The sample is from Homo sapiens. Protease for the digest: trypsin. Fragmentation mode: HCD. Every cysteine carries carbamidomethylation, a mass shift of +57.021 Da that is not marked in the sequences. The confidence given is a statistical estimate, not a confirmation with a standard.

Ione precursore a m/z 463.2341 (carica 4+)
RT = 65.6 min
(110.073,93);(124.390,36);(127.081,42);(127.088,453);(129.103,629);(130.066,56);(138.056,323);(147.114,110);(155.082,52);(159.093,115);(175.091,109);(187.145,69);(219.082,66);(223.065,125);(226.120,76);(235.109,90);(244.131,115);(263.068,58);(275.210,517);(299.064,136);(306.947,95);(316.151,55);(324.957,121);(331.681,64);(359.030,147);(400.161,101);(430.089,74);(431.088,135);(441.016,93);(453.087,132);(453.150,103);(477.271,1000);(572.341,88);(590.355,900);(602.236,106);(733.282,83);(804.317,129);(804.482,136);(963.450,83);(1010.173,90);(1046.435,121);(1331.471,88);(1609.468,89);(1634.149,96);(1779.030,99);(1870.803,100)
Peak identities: 147.114 = y1; 275.210 = y2; 477.271 = y4; 590.355 = y5; 804.482 = y7; 219.082 = b2; 804.317 = b6; 1046.435 = b8; 129.103 = y1-H2O; 572.341 = y5-H2O; 155.082 = b2-CH4SO; 244.131 = int(DK); 316.151 = int(LSD); 400.161 = int(DFH); 110.073 = immonium H; 159.093 = immonium W
Candidates: {"AM[+15.9949]DFHWIETILSDKK": 0.99}
Modifications: oxidation on M2
Formula: C84H128N20O25S
Calculated mass: 1848.9080 Da
Bond coverage: 7 of 14
Protein match: CMP-N-acetylneuraminate-beta-galactosamide-alpha-2,3-sialyltransferase 4 (ST3GAL4, Q11206)
Organism: Homo sapiens
Precursor neutral mass: 1848.907 Da